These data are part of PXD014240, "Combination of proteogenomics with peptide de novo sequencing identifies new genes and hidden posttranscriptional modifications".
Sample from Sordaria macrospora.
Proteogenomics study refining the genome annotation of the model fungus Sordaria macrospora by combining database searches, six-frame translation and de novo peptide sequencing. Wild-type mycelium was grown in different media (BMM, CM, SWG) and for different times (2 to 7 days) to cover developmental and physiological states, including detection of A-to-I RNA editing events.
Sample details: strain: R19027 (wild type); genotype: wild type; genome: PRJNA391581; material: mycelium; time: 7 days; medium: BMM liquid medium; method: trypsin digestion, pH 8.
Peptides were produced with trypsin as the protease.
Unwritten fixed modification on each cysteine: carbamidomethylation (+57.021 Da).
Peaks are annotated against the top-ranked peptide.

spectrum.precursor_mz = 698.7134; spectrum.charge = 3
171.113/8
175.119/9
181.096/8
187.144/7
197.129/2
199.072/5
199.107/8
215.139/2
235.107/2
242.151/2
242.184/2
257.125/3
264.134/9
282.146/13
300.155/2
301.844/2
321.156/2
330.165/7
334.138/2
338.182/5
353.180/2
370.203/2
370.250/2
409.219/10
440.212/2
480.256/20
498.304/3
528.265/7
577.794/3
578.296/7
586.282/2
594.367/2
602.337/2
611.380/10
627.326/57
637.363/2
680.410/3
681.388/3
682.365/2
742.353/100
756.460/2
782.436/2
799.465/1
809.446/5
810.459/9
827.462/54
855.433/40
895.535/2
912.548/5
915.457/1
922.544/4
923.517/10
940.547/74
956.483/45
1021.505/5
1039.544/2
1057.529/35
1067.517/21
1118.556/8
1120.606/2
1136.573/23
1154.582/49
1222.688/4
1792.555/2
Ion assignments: 175.119 y1 +R, 338.182 y2 +Y, 409.219 y3 +A, 480.256 y4 +A, 627.326 y5 +F, 742.353 y6 +D, 855.433 y7 +I, 956.483 y8 +T, 1057.529 y9 +T, 1154.582 y10 +P, 577.794 y10^2, 242.184 b2 +KL, 498.304 b4 +QQ, 611.380 b5 +L, 827.462 b7 +SE, 940.547 b8 +L, 321.156 y2-NH3, 1136.573 y10-H2O, 680.410 b6-H2O, 681.388 b6-NH3, 809.446 b7-H2O, 922.544 b8-H2O, 923.517 b8-NH3, 799.465 a7, 912.548 a8, 171.113 PT-CO internal, 181.096 PT-H2O internal, 187.144 TI-CO internal, 197.129 TI-H2O internal, 199.107 PT internal, 215.139 TI internal, 235.107 AY internal, 242.151 LQ internal, 257.125 QQ internal, 282.146 PTT-H2O internal, 300.155 PTT internal, 330.165 LSE internal, 334.138 DFA internal, 528.265 PTTID internal
Peptide candidates:
1. KLQQLSELPTTIDFAAYR	0.99
Mods: none; Formula: C95H152N24O29; Theoretical neutral mass: 2093.1157 Da; Precursor error: +1.3 ppm; Measured neutral mass: 2093.118 Da